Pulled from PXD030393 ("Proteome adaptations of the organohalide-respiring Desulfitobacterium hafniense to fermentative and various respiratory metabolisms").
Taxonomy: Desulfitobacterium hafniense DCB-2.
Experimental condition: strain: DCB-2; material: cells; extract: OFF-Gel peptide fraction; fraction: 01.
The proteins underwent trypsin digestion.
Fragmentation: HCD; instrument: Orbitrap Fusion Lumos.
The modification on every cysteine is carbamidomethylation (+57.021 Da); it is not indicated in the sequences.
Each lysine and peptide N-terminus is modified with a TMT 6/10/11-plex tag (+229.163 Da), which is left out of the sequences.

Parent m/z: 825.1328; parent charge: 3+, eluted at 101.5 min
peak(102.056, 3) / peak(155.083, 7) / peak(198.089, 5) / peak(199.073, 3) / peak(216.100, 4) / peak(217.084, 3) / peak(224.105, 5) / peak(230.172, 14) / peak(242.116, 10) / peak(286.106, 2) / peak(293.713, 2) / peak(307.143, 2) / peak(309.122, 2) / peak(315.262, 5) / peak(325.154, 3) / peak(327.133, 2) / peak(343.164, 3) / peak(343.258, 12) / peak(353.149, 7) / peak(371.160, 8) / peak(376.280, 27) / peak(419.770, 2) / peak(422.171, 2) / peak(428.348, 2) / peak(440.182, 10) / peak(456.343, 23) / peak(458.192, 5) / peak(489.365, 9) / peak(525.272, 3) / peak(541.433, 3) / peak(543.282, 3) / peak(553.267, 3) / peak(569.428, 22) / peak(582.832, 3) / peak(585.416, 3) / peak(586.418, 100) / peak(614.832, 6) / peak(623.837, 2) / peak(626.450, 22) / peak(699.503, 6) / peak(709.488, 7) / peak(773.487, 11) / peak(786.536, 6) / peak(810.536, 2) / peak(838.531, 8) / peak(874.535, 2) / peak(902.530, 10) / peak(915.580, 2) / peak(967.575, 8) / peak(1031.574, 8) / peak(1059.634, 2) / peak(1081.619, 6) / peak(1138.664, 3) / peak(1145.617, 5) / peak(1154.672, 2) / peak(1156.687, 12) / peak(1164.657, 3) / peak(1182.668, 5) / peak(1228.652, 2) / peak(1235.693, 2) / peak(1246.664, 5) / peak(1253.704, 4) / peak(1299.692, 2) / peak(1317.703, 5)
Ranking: {"ILIGM[Oxidation]EENTAPGSESIPLK": "99%"}
Mods: oxidation on M5
Elemental formula: C103[13C]8H187N23[15N]2O35S
Theoretical neutral mass: 2472.3551 Da
Precursor error: +8.7 ppm
Protein match: O-antigen polymerase (Dhaf_4478, B8FWI1)
Species: Desulfitobacterium hafniense
Precursor neutral mass: 2472.377 Da
Marked peaks: 586.418 (y3), 376.280 (y1), 456.343 (b2), 569.428 (b3), 626.450 (b4), 230.172 (whole tag), 1156.687 (y9), 343.258 (b1), 773.487 (b5), 902.530 (b6), 242.116 (internal-PGS), 489.365 (y2), 1031.574 (b7), 371.160 (internal-PGSE), 838.531 (b6-CH4SO), 967.575 (b7-CH4SO), 155.083 (internal-PG), 709.488 (b5-CH4SO), 786.536 (y5), 1081.619 (b8-CH4SO), 699.503 (y4), 1182.668 (b9-CH4SO), 1246.664 (b9), 224.105 (internal-PGS-H2O), 315.262 (a1), 1317.703 (b10), 198.089 (internal-NT-H2O), 458.192 (internal-PGSES), 1145.617 (b8), 1253.704 (b10-CH4SO), 216.100 (internal-NT), 541.433 (a3), 102.056 (imm E), 199.073 (internal-SE-H2O), 217.084 (internal-SE), 293.713 (y3²⁺), 1059.634 (y8), 1228.652 (b9-H2O), 1299.692 (b10-H2O), 874.535 (a6), 428.348 (a2), 915.580 (y6)